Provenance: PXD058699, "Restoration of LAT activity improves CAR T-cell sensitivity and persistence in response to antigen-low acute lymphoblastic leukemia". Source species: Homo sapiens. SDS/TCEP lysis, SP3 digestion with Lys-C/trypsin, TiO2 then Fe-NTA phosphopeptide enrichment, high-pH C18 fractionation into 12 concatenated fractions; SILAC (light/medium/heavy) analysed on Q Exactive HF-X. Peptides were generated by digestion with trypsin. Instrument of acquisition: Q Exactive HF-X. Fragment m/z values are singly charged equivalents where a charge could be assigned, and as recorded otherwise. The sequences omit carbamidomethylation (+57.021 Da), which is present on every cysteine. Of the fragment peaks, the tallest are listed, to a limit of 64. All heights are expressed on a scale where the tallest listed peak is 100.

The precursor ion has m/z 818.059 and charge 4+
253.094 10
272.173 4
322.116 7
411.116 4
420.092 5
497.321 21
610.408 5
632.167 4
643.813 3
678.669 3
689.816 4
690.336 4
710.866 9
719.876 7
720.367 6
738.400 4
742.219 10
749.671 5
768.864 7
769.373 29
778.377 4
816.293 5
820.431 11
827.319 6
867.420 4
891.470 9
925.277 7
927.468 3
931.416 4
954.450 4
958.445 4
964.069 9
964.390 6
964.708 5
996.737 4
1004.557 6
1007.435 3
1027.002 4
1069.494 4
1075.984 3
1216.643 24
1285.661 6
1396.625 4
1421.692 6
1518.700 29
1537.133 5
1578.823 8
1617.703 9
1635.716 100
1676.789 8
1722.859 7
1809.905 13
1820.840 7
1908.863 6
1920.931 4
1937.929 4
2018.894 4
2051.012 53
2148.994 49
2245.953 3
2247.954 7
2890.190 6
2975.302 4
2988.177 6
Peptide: IS[+79.9663]DSES[+79.9663]EDPPRHQAS[+79.9663]DS[+79.9663]ENEELPKPR
How sure: 20%
Not ruled out: IS[+79.9663]DS[+79.9663]ESEDPPRHQAS[+79.9663]DS[+79.9663]ENEELPKPR, 20%; ISDS[+79.9663]ES[+79.9663]EDPPRHQAS[+79.9663]DS[+79.9663]ENEELPKPR, 10%
Peak identities under the best match: 272.173 y2 +PR, 497.321 y4 +PK, 610.408 y5 +L, 749.671 y18+++, 2148.994 y18-H3PO4, 925.277 b8-H3PO4, 253.094 a2